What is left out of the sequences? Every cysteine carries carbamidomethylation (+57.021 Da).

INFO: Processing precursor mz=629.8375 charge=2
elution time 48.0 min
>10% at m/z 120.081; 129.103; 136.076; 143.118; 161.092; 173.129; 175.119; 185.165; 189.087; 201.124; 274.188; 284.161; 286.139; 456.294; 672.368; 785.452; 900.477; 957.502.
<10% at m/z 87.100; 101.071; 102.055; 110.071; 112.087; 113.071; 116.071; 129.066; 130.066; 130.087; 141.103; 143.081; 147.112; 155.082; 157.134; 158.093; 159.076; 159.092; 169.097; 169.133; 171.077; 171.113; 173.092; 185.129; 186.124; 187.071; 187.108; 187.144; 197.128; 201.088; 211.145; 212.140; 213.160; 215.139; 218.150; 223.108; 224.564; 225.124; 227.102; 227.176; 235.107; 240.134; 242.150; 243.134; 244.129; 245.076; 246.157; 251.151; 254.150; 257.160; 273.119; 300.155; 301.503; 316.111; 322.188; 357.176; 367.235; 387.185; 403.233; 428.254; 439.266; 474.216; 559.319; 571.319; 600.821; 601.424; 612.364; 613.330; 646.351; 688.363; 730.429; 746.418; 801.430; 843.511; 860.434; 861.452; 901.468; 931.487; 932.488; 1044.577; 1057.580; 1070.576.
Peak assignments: {"112.087": "imm(R-NH3)", "158.093": "y1-NH3+", "161.092": "a2+", "171.077": "b2-H2O+", "175.119": "y1+", "189.087": "b2+", "246.157": "y2+", "284.161": "b3-H2O+", "286.139": "internal LGD", "387.185": "internal GDIT", "439.266": "y4-NH3+", "456.294": "y4+", "474.216": "b5+", "571.319": "y5+", "672.368": "y6+", "785.452": "y7+", "900.477": "y8+", "957.502": "y9+", "1070.576": "y10+"}
Best match: TSLGDITDPLAR (confident)
Elemental formula: C53H91N15O20 | Calculated monoisotopic mass: 1257.6565 Da | Bonds covered: 9 of 11 | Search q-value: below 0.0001 | Precursor neutral mass: 1257.660 Da | Order not fixed by the main ion series: T1-S2, P9-L10

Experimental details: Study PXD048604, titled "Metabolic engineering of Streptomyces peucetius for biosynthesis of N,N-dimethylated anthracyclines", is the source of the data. The material is from Streptomyces peucetius subsp. caesius. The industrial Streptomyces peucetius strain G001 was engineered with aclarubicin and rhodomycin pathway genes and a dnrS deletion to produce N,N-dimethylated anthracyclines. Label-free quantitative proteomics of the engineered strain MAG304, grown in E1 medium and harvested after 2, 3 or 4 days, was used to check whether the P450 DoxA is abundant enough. Protease for the digest: trypsin. Instrument: Q Exactive HF; fragmentation: HCD.